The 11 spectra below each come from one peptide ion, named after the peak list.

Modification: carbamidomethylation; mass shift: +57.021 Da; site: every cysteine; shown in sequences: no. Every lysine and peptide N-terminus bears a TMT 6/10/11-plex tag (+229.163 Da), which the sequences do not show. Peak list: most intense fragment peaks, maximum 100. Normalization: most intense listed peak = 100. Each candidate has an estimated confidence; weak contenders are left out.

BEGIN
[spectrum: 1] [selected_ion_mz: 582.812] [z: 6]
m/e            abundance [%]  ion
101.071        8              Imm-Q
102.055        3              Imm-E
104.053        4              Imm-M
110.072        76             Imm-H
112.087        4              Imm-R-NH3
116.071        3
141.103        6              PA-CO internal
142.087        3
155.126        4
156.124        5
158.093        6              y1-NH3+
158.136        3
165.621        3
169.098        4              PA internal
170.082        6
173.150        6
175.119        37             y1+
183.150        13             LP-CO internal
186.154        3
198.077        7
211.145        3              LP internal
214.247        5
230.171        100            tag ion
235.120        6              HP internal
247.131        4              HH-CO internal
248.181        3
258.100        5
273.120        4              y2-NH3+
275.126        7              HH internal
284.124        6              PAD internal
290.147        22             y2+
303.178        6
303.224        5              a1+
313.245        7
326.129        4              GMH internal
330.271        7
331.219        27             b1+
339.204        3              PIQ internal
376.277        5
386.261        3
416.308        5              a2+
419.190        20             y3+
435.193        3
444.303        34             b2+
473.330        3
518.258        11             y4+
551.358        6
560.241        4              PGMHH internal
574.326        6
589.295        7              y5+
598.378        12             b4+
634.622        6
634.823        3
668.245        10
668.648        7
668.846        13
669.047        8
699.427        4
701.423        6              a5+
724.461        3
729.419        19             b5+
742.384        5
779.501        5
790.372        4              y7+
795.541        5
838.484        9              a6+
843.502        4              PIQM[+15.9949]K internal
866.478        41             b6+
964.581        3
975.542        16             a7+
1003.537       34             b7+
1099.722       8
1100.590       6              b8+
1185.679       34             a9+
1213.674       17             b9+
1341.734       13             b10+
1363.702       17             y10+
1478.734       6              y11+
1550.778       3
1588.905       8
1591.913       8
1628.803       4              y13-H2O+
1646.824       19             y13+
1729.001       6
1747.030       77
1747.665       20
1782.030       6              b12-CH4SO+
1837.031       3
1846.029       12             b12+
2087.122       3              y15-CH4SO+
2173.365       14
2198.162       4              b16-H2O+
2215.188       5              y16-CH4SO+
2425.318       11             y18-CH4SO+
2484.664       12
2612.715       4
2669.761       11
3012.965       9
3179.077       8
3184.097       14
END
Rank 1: TLPGMHHPIQM[+15.9949]KPADSEKSNAVEDR - firm
Molecular formula: C141[13C]12H250N39[15N]3O46S2
Neutral mass: 3490.828 Da

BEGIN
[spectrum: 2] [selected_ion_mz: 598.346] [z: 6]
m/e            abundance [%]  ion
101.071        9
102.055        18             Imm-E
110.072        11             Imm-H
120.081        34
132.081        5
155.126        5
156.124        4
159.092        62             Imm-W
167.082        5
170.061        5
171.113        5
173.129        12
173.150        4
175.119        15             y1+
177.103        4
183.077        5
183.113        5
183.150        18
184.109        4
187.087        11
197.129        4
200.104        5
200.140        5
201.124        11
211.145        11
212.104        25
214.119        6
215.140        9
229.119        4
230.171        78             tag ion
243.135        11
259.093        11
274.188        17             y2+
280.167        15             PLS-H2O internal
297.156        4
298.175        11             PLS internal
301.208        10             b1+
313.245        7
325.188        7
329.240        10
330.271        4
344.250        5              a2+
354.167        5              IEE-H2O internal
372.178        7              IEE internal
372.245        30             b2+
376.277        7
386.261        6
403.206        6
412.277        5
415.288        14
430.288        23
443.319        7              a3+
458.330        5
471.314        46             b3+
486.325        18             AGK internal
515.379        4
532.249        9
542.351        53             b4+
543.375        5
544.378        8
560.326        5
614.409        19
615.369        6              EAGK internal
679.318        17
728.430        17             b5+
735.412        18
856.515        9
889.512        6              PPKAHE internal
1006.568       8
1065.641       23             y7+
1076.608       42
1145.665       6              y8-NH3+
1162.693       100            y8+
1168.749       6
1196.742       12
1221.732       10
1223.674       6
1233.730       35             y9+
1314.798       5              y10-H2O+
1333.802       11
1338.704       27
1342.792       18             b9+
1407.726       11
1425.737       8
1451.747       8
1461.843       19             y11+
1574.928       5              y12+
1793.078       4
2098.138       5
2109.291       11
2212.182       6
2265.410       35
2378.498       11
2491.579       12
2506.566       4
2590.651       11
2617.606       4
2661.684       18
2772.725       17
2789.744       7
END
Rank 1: AAVAWEAGKPLSIEEIEVAPPKAHEVR - firm
Molecular formula: C155[13C]12H269N38[15N]3O45
Neutral mass: 3584.032 Da

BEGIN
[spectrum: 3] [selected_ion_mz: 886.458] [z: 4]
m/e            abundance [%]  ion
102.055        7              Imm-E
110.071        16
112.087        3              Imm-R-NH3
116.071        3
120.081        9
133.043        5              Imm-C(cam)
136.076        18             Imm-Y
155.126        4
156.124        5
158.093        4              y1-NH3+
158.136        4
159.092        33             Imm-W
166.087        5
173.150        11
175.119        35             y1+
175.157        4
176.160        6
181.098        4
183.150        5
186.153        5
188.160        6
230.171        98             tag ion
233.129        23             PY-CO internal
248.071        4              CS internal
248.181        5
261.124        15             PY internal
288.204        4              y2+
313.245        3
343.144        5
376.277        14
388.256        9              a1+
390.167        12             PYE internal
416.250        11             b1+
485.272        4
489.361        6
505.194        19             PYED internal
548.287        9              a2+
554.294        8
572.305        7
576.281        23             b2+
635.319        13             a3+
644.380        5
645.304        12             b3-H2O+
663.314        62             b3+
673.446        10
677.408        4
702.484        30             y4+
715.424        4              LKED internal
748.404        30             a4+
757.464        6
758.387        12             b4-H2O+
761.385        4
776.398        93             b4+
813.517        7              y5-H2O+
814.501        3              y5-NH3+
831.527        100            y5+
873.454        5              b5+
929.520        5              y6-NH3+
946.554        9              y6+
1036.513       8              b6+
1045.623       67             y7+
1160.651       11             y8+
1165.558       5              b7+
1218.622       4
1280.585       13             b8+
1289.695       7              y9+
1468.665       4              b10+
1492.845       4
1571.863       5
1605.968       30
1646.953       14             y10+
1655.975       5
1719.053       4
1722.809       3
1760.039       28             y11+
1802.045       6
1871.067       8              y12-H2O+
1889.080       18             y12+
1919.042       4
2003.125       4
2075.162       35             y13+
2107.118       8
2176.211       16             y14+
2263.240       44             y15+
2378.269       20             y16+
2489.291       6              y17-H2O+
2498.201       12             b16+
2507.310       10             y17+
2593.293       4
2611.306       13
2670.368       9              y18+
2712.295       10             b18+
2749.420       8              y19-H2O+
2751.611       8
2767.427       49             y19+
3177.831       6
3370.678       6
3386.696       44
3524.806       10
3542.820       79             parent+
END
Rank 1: WCSLPYEDSTWELKEDVDEGKIR - firm
Molecular formula: C150[13C]12H247N34[15N]3O49S
Neutral mass: 3541.803 Da

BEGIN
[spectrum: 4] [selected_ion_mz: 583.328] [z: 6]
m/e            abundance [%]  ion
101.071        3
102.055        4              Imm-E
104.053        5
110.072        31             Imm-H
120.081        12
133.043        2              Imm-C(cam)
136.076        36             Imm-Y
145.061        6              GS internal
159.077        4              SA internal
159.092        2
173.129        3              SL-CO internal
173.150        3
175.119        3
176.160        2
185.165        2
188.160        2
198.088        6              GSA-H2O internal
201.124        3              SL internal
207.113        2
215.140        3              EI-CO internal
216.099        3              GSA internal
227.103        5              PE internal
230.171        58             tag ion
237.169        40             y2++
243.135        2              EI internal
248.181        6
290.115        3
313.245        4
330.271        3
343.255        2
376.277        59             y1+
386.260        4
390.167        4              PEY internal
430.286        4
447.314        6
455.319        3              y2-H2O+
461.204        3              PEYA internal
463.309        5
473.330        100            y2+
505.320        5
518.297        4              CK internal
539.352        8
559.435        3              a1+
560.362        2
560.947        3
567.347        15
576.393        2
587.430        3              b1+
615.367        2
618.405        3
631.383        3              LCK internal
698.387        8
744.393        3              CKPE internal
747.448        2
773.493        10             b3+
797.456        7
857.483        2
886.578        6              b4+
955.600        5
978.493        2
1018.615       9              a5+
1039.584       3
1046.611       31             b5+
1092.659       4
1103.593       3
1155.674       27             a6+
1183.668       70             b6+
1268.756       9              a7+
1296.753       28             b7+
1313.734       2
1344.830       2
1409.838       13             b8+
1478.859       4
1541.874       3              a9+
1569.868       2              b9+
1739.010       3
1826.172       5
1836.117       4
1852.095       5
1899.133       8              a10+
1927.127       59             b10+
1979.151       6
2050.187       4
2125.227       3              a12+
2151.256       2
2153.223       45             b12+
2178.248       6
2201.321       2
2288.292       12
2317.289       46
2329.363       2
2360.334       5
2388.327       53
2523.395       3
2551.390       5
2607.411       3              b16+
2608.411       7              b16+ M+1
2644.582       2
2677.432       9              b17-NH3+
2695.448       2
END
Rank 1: KGEICHLLCKPEYAYGSAGSLPK - firm
Molecular formula: C146[13C]16H260N34[15N]4O42S2
Neutral mass: 3493.924 Da

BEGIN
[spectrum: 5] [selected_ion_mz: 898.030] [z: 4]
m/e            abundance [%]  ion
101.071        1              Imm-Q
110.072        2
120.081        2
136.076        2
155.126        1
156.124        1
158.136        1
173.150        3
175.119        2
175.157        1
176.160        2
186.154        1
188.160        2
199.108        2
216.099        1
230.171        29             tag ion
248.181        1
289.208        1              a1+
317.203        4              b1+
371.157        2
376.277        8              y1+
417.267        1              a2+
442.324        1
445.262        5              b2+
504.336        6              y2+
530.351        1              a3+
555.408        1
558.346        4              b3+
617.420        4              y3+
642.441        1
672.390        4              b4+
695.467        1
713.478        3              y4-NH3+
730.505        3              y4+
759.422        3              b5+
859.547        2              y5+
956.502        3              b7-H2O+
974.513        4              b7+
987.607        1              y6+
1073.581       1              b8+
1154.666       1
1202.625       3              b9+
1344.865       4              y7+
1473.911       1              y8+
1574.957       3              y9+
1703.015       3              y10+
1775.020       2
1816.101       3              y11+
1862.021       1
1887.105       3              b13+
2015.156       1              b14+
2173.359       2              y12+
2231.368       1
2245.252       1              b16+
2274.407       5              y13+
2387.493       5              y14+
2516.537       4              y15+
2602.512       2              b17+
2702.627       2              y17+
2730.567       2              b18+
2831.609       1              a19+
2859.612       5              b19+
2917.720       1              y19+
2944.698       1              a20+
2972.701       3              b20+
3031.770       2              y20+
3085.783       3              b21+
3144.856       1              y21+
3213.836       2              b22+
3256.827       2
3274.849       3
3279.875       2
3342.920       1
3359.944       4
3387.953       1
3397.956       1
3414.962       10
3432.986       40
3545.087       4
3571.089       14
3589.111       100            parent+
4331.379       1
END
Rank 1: SQLNSQSVEITKLQTEKQELLQK - firm
Molecular formula: C146[13C]16H278N36[15N]4O49
Neutral mass: 3588.091 Da

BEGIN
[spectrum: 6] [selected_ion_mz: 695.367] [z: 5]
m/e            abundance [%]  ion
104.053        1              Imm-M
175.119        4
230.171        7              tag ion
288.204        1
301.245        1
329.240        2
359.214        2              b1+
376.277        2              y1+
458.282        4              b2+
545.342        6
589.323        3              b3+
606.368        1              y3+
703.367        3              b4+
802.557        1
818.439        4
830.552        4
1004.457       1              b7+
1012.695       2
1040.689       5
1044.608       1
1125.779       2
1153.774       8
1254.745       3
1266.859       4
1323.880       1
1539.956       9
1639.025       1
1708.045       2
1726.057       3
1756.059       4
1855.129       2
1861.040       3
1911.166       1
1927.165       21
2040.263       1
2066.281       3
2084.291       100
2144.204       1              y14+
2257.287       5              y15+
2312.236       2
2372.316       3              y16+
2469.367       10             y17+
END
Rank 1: EVMNADDPDLQRPDEEAIKEITEK - good
Molecular formula: C140[13C]12H249N34[15N]3O52S
Neutral mass: 3471.799 Da

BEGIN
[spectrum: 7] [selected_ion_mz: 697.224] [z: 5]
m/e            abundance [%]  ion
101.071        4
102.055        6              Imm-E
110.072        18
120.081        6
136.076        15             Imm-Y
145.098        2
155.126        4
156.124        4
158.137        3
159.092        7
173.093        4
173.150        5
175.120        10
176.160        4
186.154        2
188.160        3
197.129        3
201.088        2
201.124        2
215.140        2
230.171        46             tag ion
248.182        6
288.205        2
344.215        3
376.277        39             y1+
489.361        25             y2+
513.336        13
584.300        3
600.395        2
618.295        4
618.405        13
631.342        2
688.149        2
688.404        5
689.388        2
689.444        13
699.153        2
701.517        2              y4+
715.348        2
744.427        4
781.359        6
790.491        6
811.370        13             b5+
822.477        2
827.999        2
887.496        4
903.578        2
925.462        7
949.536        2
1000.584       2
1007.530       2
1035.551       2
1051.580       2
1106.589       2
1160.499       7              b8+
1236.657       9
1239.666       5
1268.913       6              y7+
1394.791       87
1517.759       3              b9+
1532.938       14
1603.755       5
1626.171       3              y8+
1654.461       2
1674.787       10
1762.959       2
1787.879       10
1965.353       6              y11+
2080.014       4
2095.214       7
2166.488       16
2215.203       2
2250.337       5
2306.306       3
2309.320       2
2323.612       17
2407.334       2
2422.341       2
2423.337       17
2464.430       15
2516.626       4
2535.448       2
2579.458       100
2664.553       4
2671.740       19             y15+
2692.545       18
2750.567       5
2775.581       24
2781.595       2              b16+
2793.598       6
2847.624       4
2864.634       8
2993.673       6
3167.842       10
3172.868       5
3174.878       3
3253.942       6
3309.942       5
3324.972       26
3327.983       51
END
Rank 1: SSYEDYADKPLEKPLKLVLK - good
Molecular formula: C148[13C]20H274N29[15N]5O43
Neutral mass: 3481.084 Da

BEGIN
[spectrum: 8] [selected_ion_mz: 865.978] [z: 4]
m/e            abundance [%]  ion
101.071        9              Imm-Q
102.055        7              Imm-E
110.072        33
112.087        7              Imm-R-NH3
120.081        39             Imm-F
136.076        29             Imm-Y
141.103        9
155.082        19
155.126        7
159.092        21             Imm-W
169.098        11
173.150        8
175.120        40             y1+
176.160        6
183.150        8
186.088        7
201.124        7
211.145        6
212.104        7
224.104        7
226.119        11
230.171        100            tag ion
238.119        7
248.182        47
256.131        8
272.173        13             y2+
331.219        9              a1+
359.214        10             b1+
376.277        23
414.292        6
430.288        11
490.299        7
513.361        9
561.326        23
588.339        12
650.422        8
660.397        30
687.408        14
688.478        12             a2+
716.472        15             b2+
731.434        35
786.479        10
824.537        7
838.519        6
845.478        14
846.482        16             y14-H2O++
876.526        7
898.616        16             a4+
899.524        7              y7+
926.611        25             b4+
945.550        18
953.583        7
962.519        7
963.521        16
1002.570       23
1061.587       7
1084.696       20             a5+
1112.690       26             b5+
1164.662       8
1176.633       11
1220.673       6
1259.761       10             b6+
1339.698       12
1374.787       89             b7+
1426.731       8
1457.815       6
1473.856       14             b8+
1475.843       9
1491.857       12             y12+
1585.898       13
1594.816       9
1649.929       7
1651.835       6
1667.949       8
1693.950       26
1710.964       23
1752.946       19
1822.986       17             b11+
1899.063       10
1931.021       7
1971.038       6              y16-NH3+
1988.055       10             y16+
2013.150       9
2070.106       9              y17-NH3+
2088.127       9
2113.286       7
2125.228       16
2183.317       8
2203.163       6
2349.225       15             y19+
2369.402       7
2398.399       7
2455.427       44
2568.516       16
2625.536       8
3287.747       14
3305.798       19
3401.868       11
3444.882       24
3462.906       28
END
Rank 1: EKPLWFDVYDAFPPLREPVFQRPR - firm
Molecular formula: C160[13C]8H248N38[15N]2O39
Neutral mass: 3459.883 Da

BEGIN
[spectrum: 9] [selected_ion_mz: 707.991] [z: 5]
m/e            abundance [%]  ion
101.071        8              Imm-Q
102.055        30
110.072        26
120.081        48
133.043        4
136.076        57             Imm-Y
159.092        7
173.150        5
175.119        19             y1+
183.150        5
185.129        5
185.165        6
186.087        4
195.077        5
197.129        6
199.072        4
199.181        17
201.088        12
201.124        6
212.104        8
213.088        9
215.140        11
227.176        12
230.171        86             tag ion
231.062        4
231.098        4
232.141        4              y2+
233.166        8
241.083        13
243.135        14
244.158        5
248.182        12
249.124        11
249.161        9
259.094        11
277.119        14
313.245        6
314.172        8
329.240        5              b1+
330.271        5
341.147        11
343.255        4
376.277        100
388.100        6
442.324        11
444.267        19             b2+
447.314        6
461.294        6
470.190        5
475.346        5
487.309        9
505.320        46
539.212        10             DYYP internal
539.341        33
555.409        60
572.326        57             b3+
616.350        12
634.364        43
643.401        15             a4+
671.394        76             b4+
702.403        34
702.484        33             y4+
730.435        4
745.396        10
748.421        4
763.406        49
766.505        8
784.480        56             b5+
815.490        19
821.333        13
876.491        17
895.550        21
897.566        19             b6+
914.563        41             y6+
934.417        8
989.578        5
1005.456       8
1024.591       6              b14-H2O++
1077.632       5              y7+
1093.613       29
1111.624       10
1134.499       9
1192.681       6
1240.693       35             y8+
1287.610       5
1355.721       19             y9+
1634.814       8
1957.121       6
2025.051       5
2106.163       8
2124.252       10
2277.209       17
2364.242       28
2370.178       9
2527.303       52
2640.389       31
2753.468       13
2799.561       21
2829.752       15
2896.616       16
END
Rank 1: VDQVIILYSGDKIYDDYYPDLKGR - firm
Molecular formula: C155[13C]12H258N33[15N]3O47
Neutral mass: 3534.919 Da

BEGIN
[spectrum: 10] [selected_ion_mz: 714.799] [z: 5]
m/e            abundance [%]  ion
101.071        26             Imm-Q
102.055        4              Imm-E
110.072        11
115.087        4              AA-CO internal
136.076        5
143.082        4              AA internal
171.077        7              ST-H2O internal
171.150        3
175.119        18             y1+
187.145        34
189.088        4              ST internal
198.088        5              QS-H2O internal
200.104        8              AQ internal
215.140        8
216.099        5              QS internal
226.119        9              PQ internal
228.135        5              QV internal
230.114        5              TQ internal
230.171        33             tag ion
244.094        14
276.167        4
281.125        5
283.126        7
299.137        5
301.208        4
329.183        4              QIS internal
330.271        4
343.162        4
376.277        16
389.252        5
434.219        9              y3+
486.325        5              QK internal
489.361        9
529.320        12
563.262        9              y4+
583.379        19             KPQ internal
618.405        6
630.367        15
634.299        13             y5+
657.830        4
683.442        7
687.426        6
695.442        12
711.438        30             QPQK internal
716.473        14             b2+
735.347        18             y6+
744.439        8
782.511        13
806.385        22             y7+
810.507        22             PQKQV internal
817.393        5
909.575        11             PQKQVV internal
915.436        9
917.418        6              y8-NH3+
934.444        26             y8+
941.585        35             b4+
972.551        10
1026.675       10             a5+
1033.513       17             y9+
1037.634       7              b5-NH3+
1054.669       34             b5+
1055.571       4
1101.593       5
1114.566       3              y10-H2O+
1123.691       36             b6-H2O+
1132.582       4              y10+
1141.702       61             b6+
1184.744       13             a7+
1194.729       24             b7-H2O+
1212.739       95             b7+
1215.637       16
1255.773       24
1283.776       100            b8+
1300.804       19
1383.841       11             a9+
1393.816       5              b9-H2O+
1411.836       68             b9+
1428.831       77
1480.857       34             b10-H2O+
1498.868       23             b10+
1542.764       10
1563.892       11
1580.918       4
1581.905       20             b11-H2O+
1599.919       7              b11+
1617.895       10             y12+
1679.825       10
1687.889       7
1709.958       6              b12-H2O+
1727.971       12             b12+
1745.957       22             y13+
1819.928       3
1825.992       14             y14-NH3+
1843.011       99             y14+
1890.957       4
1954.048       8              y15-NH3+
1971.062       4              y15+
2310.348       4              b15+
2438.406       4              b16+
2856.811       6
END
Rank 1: EKPQISAAQSTQPQKQVVQATAEQMR - firm
Molecular formula: C144[13C]12H264N41[15N]3O48S
Neutral mass: 3568.959 Da

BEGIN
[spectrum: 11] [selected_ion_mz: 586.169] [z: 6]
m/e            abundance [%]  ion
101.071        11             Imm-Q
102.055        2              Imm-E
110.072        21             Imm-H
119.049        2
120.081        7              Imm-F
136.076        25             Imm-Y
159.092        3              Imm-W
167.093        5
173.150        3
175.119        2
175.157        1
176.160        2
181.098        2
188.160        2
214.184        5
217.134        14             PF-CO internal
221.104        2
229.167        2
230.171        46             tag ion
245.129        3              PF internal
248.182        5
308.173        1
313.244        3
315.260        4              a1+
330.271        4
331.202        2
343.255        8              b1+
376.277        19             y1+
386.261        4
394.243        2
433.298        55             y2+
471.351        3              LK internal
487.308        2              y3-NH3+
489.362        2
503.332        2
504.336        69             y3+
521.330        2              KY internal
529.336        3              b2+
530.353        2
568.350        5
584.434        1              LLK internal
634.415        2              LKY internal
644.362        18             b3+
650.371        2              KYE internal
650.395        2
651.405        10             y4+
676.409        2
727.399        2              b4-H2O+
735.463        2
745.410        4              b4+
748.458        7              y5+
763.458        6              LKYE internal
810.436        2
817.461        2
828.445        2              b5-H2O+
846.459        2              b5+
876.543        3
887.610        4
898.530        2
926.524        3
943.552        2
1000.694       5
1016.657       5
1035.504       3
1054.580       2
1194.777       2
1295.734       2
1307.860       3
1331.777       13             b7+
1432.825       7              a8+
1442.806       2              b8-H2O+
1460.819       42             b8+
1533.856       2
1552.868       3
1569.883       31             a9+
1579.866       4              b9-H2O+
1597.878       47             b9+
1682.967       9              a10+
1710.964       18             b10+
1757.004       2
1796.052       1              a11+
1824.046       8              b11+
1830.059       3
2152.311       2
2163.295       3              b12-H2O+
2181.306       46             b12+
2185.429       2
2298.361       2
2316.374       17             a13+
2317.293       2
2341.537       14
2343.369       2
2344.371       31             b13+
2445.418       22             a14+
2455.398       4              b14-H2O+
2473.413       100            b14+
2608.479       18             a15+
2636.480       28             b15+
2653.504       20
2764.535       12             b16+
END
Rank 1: IWDTTQKEHLLKYEYQPFAGK - firm
Molecular formula: C154[13C]16H259N33[15N]4O42
Neutral mass: 3510.970 Da

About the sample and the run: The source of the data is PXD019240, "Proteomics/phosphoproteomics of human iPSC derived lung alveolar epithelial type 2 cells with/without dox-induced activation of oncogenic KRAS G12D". In terms of species, the sample is from Homo sapiens. The digest was prepared with trypsin. Recorded on Q Exactive HF-X. Fragment m/z values are singly charged equivalents where a charge could be assigned, and as recorded otherwise.